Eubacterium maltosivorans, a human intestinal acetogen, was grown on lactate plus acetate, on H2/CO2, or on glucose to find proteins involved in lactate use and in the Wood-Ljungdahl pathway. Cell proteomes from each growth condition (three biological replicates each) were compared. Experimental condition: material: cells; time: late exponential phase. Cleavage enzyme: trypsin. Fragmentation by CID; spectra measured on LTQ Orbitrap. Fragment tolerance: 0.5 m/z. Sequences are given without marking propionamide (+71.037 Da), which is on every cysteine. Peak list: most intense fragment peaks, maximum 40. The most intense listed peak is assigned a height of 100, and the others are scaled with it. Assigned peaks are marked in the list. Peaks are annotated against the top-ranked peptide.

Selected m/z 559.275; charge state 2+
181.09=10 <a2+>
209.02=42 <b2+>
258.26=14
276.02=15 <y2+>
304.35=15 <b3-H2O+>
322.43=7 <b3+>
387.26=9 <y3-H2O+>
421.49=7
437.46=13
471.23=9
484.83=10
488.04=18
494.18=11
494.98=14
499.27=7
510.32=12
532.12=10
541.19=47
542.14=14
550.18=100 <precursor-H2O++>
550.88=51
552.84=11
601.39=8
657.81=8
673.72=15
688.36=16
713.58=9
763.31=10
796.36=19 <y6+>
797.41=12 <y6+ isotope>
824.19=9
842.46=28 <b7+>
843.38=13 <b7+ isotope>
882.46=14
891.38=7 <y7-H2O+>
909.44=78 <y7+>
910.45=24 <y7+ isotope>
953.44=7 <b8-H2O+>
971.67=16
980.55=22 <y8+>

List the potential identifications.
- HAIYVEEEK [highly likely, 90%]

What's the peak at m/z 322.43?
The signal at m/z 322.43 corresponds to b3+, namely the first 3 residues (HAI), charge 1+.